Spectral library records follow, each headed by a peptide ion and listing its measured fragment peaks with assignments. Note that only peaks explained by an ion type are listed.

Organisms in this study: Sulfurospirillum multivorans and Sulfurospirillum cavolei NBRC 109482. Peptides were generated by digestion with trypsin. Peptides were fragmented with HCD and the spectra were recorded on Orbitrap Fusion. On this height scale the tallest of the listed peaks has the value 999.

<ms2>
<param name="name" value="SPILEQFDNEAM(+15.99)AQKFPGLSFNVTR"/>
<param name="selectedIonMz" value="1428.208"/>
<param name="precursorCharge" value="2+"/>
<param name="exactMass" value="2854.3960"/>
<m_z>157.097 175.119 185.092 276.166 298.176 375.235 411.260 489.278 540.303 636.347 668.363 723.379 815.430 893.484 930.456 990.537 1137.606 1173.541 1265.701 1266.702 1396.207 1419.699 1464.796</m_z>
<abundance>50 117 65 103 141 55 126 69 137 74 113 232 57 61 110 999 329 66 110 112 76 184 67</abundance>
<label>"a2" "y1" "b2" "y2" "b3" "y3" "b4" "y4" "b5" "y5" "b6" "y6" "b7" "y8" "b8" "y9" "y10" "b10" "y11" "y11 13C" "precursor-CH4SO++" "precursor-NH3++" "y13"</label>
</ms2>
Conf.: 99%

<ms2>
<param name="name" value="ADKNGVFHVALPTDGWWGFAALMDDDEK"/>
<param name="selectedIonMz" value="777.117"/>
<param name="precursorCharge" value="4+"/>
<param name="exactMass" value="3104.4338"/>
<m_z>120.081 129.102 159.092 205.097 244.108 258.145 276.134 276.155 314.135 371.156 391.183 506.209 520.270 557.235 576.812 621.237 733.376 752.277 761.887 854.927 865.361 936.399 976.477 1007.436 1152.617 1154.504 1211.526</m_z>
<abundance>460 74 999 63 84 57 52 101 64 56 72 125 66 53 81 234 61 449 217 337 339 432 237 316 135 116 331</abundance>
<label>"immonium F" "y1-H2O" "immonium W" "int. GF" "int. GW" "y2-H2O" "int. GFA" "y2" "int. PTD" "int. PTDG" "y3" "y4" "b10++" "int. PTDGW" "b11++" "y5" "b14++" "y6" "b15++" "b16++" "y7" "y8" "b18++" "y9" "b11" "y10" "y11"</label>
</ms2>
Conf.: 99%

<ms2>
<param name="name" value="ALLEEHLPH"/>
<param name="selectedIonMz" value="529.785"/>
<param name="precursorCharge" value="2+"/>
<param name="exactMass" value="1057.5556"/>
<m_z>110.071 156.077 157.134 185.129 235.119 243.134 253.130 366.214 372.177 380.193 396.152 437.725 494.267 503.273 509.236 632.317 761.359 874.443</m_z>
<abundance>104 400 999 639 218 138 736 149 135 111 195 596 182 134 460 189 337 387</abundance>
<label>"immonium H" "y1" "a2" "b2" "y2-H2O" "int. LE" "y2" "y3" "y6-H2O++" "int. EHL" "int. EEH" "y7++" "y8++" "y4" "int. LEEH" "y5" "y6" "y7"</label>
</ms2>
Conf.: 99%